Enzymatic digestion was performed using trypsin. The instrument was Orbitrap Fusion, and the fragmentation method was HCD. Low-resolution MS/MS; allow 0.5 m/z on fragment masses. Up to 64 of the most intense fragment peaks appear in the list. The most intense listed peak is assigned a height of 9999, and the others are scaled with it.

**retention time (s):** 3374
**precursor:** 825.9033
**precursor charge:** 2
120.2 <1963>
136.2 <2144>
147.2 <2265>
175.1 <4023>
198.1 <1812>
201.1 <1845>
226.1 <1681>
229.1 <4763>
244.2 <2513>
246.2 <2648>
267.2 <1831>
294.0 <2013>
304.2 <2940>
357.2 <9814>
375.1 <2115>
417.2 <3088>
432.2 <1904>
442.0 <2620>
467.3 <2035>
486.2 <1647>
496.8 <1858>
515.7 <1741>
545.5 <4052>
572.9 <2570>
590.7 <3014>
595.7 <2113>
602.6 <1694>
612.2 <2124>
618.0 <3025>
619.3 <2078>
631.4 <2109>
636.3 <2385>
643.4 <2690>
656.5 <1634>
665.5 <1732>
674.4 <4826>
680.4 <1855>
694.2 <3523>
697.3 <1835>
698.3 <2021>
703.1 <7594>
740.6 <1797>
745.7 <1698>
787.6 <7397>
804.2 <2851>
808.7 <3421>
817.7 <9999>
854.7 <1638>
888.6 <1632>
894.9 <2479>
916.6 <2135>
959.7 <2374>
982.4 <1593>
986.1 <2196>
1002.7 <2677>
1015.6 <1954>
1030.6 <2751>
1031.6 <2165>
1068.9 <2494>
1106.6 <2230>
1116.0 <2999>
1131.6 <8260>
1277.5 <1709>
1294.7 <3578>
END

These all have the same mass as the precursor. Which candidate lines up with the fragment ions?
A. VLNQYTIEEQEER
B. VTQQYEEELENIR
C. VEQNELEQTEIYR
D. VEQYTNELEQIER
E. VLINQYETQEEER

Best fit: D
Matches among the b and y ions: 3 for A, 3 for B, 5 for C, 14 for D and 2 for E.

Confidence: near certain, 99%
Peak assignments:
  136.2 Imm-Y
  175.1 y1+
  201.1 a2+
  229.1 b2+
  304.2 y2+
  357.2 b3+
  417.2 y3+
  545.5 y4+
  656.5 y5-H2O+
  674.4 y5+
  787.6 y6+
  916.6 y7+
  1030.6 y8+
  1031.6 y8+ isotope
  1106.6 b9+
  1131.6 y9+
  1294.7 y10+